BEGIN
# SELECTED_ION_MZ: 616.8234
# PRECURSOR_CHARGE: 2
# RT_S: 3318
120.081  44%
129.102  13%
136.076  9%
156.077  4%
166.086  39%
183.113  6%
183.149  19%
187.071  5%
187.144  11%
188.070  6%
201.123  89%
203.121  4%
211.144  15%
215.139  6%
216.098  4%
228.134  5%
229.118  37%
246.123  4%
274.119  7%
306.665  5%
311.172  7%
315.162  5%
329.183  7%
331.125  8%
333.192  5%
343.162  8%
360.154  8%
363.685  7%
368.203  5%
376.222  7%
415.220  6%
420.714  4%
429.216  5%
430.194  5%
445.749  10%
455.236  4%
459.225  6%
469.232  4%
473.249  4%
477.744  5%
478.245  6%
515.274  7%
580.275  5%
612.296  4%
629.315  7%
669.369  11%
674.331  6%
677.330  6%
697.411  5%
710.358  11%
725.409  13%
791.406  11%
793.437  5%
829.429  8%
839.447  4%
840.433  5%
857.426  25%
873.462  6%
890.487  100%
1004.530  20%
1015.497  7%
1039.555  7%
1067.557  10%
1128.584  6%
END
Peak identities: y1 +F = 166.086 | y3 +PI = 376.222 | y6 +NRF = 793.437 | y7 +P = 890.487 | y7++ = 445.749 | y8 +N = 1004.530 | b2 +DL = 229.118 | b3 +N = 343.162 | b6 +PNR = 710.358 | b7 +F = 857.426 | b7++ = 429.216 | b8++ +P = 477.744 | b9 +I = 1067.557 | y7-NH3 = 873.462 | b8-NH3++ = 469.232 | a2 = 201.123 | a7 = 829.429 | int. PI-CO = 183.149 | int. PI = 211.144 | int. LN = 228.134 | int. PNR = 368.203 | int. PNRF = 515.274 | int. PNRFPI = 725.409 | imm(F) = 120.081 | b8++ iso1 = 478.245
Peptide: DLNPNRFPIF
Confidence in the match: near certain
Modifications: none | Elemental formula: C58H85N15O15 | Monoisotopic mass: 1231.6350 Da | Intensity explained: 68% | Backbone bonds with an ion: 7 of 9 | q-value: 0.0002 | Species: Homo sapiens | Stretches of unproven order: D1-L2, N5-R6

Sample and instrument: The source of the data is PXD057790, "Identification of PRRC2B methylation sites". Sample species: Homo sapiens. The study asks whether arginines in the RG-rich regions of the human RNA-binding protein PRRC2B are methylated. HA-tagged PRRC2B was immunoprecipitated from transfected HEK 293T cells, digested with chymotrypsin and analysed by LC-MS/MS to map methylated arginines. Anti-HA immunoprecipitation from HEK 293T cells; S-trap digestion with chymotrypsin, reduction and alkylation, Oasis HLB cleanup; nanoAcquity nanoLC on Q Exactive Plus, DDA Top10; Proteome Discoverer search for arginine methylation. Recorded for this sample: strain: HEK 293T; extract: chymotrypsin digest. The enzyme used for digestion was chymotrypsin. Peptide fragmentation: HCD.